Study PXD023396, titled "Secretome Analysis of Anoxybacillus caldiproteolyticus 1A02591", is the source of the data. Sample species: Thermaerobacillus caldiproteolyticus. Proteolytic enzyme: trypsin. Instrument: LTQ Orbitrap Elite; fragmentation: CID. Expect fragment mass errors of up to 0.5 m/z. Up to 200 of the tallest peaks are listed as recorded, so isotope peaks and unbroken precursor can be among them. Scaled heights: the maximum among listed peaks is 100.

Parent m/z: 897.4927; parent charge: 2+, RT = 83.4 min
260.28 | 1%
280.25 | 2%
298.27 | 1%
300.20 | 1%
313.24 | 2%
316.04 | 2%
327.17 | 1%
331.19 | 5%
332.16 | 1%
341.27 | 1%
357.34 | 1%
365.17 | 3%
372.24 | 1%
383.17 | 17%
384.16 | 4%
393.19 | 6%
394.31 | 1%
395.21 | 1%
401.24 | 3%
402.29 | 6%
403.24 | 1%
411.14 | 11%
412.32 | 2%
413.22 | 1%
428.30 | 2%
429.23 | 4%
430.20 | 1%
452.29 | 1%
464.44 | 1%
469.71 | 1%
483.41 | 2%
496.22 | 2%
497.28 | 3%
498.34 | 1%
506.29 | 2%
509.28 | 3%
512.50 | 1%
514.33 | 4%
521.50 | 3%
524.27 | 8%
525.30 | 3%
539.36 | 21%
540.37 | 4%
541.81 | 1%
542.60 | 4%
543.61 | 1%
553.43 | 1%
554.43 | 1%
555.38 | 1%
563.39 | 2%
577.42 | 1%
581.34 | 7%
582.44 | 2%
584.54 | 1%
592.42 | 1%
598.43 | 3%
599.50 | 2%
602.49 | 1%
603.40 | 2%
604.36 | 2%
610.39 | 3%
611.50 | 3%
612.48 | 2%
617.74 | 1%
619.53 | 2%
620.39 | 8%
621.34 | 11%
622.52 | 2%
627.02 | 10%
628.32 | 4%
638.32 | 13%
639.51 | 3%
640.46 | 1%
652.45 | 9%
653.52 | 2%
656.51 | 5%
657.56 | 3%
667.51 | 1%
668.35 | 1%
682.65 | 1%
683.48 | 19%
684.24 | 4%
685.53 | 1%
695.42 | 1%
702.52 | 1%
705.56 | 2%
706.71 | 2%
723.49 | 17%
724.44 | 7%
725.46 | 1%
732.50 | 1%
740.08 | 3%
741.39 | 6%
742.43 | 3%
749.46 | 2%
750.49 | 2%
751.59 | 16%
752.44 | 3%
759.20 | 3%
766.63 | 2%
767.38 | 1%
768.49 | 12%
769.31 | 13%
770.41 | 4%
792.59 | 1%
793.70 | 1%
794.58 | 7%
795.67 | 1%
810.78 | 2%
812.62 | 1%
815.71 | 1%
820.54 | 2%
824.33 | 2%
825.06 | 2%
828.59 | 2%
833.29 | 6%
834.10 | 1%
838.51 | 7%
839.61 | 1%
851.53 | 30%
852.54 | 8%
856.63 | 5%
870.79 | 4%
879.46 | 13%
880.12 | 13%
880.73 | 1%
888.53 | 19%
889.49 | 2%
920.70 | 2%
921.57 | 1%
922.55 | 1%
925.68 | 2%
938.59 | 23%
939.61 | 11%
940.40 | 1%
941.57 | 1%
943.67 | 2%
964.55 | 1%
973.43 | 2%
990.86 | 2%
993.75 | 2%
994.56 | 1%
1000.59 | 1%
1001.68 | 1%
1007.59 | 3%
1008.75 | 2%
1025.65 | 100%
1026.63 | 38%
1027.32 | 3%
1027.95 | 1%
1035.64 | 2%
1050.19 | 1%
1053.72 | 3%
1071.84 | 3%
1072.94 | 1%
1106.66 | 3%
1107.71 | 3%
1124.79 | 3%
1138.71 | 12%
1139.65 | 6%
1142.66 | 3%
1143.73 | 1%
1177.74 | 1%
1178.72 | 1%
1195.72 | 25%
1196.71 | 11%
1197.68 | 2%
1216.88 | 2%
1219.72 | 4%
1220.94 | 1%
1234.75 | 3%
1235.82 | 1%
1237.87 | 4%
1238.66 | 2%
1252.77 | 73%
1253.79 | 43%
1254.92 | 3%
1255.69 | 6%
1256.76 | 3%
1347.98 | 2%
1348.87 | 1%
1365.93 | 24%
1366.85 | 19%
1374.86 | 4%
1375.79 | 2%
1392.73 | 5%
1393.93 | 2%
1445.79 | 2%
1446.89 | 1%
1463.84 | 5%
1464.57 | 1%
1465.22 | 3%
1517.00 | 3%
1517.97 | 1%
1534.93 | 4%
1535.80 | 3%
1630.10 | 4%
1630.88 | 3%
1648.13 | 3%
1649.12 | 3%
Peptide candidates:
#1 EEGILGGISSGAAIHAALK: very high
Mods: none
Elemental formula: C78H132N22O26
Error: +1.4 ppm
Share of listed intensity explained: 68%
Source protein: Cysteine synthase (HNR31_003544, A0A7W0BZF2)
Protein positions: 258-276
Observed mass: 1792.971 Da
Stretches of unproven order: E1-I4, L18-K19
Assigned peaks: 1025.65 [y_11], 1252.77 [y_14], 1253.79 [y_14 iso1], 1026.63 [y_11 iso1], 851.53 [y_9], 1195.72 [y_13], 1365.93 [y_15], 938.59 [y_10], 539.36 [y_5], 683.48 [y_15^2], 1366.85 [y_15 iso1], 888.53 [prec-H2O^2], 723.49 [y_7], 751.59 [b_8-H2O], 769.31 [b_8], 638.32 [b_7-H2O], 1138.71 [y_12], 1196.71 [y_13 iso1], 411.14 [b_4-H2O], 939.61 [y_10 iso1], 627.02 [y_14^2], 652.45 [y_6], 524.27 [b_5-H2O], 852.54 [y_9 iso1], 794.58 [y_8], 724.44 [y_7 iso1], 581.34 [b_6-H2O], 838.51 [b_9-H2O], 741.39 [a_8], 1255.69 [b_14], 402.29 [y_4], 1139.65 [y_12 iso1], 1392.73 [b_15], 656.51 [b_7], 1463.84 [b_16], 331.19 [y_3], 628.32 [a_7], 514.33 [a_5], 540.37 [y_5 iso1], 770.41 [b_8 iso1], 1534.93 [b_17], 429.23 [b_4], 598.43 [y_13^2], 1142.66 [b_13], 1234.75 [y_14-H2O], 1007.59 [y_11-H2O], 1535.80 [b_17 iso1], 401.24 [a_4], 657.56 [b_7 iso1], 639.51 [b_7-H2O iso1], 1256.76 [b_14 iso1], 313.24 [y_3-H2O], 653.52 [y_6 iso1], 1445.79 [b_16-H2O], 412.32 [b_4-H2O iso1], 1008.75 [y_11-H2O iso1], 582.44 [b_6-H2O iso1], 795.67 [y_8 iso1], 1446.89 [b_16-H2O iso1], 403.24 [y_4 iso1], 430.20 [b_4 iso1], 839.61 [b_9-H2O iso1], 1143.73 [b_13 iso1], 1235.82 [y_14-H2O iso1]